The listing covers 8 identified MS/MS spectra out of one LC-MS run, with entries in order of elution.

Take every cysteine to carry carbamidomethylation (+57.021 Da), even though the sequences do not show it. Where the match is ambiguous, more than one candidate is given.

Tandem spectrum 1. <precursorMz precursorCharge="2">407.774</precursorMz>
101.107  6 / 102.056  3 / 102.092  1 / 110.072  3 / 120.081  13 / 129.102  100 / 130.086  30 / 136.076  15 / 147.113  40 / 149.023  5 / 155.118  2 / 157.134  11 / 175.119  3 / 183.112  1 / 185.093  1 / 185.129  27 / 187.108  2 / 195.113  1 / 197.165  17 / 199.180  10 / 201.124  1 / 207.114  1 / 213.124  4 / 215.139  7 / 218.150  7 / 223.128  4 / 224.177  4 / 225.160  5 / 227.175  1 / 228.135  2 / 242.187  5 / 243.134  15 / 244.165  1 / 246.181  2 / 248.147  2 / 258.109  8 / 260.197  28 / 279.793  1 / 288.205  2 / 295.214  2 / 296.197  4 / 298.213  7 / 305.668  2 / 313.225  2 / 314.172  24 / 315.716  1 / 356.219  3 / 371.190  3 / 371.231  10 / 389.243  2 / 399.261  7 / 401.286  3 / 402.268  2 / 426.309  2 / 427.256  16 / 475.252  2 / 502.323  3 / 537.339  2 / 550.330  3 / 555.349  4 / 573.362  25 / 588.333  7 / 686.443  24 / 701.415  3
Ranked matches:
* KLALEIK - 0.95
Mods: none | Bonds covered: 6 of 6
Fragment assignments: {"a1": 101.11, "imm. E": 102.06, "y1-18": 129.10, "y1-17": 130.09, "y1": 147.11, "b2-18": 224.18, "b2-17": 225.16, "b2": 242.19, "y2": 260.20, "b3-18": 295.21, "b3-17": 296.20, "LAL internal": 298.21, "b3": 313.23, "ALE internal": 314.17, "LEI internal": 356.22, "y3-18": 371.23, "y3": 389.24, "parent-17^2+": 399.26, "b4": 426.31, "LALE internal": 427.26, "y4": 502.32, "b5-18": 537.34, "b5": 555.35, "y5": 573.36, "y6": 686.44}

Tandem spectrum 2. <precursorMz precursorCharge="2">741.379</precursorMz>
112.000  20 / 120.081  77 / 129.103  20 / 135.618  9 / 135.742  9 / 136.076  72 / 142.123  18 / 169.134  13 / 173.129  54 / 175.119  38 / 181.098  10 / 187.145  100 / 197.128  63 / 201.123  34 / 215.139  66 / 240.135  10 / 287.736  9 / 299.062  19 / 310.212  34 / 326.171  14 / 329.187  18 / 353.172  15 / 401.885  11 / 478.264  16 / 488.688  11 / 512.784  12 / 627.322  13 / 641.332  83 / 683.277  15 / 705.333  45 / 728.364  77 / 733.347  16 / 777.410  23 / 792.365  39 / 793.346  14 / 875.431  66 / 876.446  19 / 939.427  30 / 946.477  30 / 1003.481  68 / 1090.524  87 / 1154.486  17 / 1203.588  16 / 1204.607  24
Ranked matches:
* LTLSGAFSPM(+15.99)QSAR - 0.90
Mods: oxidation on M10 | Bonds covered: 5 of 13
Fragment assignments: {"imm. F": 120.08, "LS-28 internal": 173.13, "y1": 175.12, "a2": 187.15, "b2-18": 197.13, "LS internal": 201.12, "b2": 215.14, "b3-18": 310.21, "y6-64": 641.33, "y6": 705.33, "y7-64": 728.36, "b8": 777.41, "y7": 792.37, "y8-64": 875.43, "y8": 939.43, "y9-64": 946.48, "b10-18": 1003.48, "y11-64": 1090.52}

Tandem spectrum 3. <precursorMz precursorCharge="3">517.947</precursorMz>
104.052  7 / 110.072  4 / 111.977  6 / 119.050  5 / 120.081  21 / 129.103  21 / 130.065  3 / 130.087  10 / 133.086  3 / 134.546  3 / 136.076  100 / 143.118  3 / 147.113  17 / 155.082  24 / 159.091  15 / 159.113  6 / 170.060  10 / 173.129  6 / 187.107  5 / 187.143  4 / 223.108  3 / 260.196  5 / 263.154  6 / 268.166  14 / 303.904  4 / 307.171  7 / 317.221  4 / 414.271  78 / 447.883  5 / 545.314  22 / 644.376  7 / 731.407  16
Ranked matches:
* WKETLYSVMPGLK - 0.99
Mods: none | Bonds covered: 7 of 12
Fragment assignments: {"imm. M": 104.05, "y1-18": 129.10, "y1-17": 130.09, "imm. Y": 136.08, "y1": 147.11, "PG internal": 155.08, "imm. W": 159.09, "y3^2+": 159.11, "SV internal": 187.11, "y2": 260.20, "PGL internal": 268.17, "y3": 317.22, "y4": 414.27, "y5": 545.31, "y6": 644.38, "y7": 731.41}

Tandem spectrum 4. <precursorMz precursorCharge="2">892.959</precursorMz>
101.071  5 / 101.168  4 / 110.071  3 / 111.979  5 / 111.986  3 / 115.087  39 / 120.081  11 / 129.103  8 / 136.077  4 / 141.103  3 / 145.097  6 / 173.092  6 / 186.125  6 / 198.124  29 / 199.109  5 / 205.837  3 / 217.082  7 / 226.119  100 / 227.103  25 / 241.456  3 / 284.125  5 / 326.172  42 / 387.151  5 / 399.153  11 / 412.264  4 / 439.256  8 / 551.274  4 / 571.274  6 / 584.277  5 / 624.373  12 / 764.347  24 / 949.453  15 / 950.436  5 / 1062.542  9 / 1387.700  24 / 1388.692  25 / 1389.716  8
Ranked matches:
* TAPQPEVIGKPADDSLF - 0.90
Mods: none | Bonds covered: 5 of 16
Fragment assignments: {"imm. Q": 101.07, "imm. F": 120.08, "a2": 145.10, "b2": 173.09, "y7": 764.35, "y9": 949.45, "y10": 1062.54, "y13": 1387.70, "y13 isotope": 1388.69}

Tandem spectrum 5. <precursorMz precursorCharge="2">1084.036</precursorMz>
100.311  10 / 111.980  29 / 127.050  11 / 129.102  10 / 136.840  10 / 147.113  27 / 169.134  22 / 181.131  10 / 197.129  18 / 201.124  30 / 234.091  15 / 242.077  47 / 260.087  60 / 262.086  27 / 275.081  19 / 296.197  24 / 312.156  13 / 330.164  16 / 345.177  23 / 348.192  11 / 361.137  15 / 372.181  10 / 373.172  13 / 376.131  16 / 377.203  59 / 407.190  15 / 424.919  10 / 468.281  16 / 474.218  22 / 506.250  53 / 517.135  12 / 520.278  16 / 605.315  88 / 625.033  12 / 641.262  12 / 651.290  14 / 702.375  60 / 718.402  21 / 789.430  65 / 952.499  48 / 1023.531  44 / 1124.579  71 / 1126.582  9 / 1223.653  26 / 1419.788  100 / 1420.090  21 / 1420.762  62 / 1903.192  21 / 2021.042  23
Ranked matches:
* GSDITCNPVVTAYAIVETEK - 0.99
Mods: only the fixed ones | Bonds covered: 14 of 19
Fragment assignments: {"b2-18": 127.05, "y1-18": 129.10, "y1": 147.11, "PV-28 internal": 169.13, "PV internal": 197.13, "VT internal": 201.12, "TC-28 internal": 234.09, "b3-18": 242.08, "b3": 260.09, "TC internal": 262.09, "CN internal": 275.08, "PVV internal": 296.20, "DIT-18 internal": 312.16, "DIT internal": 330.16, "a4": 345.18, "YAI internal": 348.19, "b4": 373.17, "TCN internal": 376.13, "y3": 377.20, "TAYA internal": 407.19, "PVVTA internal": 468.28, "b5": 474.22, "y4": 506.25, "y5": 605.32, "y6": 718.40, "y7": 789.43, "y8": 952.50, "y9": 1023.53, "y10": 1124.58, "y11": 1223.65, "y13": 1419.79}

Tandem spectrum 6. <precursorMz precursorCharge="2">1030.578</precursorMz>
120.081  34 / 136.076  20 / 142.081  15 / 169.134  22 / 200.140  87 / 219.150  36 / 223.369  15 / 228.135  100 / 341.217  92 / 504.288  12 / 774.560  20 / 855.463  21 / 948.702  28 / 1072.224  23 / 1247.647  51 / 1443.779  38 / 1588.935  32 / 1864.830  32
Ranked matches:
* NILYLPVPVNGVEITGFSK - 0.90
Mods: none | Bonds covered: 5 of 18
Fragment assignments: {"imm. F": 120.08, "imm. Y": 136.08, "a2": 200.14, "b2": 228.14, "b3": 341.22, "b4": 504.29, "y12": 1247.65, "y14": 1443.78}

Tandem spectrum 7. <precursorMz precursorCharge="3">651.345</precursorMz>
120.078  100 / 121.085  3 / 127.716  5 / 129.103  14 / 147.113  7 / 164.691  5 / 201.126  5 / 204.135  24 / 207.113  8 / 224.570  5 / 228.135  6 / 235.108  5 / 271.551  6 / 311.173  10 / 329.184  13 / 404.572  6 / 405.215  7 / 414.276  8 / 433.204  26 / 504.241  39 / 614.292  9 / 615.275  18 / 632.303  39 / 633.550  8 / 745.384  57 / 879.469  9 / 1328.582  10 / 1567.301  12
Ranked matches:
* LTNLFDGLSFVIQANDGK - 0.90
Mods: none | Bonds covered: 7 of 17
Fragment assignments: {"y1-18": 129.10, "y1": 147.11, "y2": 204.14, "SF-28 internal": 207.11, "NL internal": 228.14, "SF internal": 235.11, "b3-18": 311.17, "b3": 329.18, "GLSF internal": 405.22, "y4": 433.20, "y5": 504.24, "y6-18": 614.29, "y6-17": 615.28, "y6": 632.30, "y7": 745.38}

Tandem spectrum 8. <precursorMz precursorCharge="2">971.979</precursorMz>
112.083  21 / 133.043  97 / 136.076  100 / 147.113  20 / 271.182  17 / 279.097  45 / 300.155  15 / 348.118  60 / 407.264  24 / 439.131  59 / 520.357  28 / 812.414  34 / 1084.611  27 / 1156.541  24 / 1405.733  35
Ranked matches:
* YDCVEALTENLDLFLK - 0.90
Mods: only the fixed ones | Bonds covered: 6 of 15
Fragment assignments: {"imm. C(cam)": 133.04, "imm. Y": 136.08, "y1": 147.11, "b2": 279.10, "VEA internal": 300.16, "y3": 407.26, "b3": 439.13, "y4": 520.36, "y12": 1405.73}

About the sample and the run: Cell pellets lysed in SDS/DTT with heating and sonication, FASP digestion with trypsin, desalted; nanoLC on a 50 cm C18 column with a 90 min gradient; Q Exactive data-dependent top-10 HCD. Experimental condition: organism: Treponema pedis; material: cell pellet. Digestion of the proteins employed trypsin. Instrument used: Q Exactive.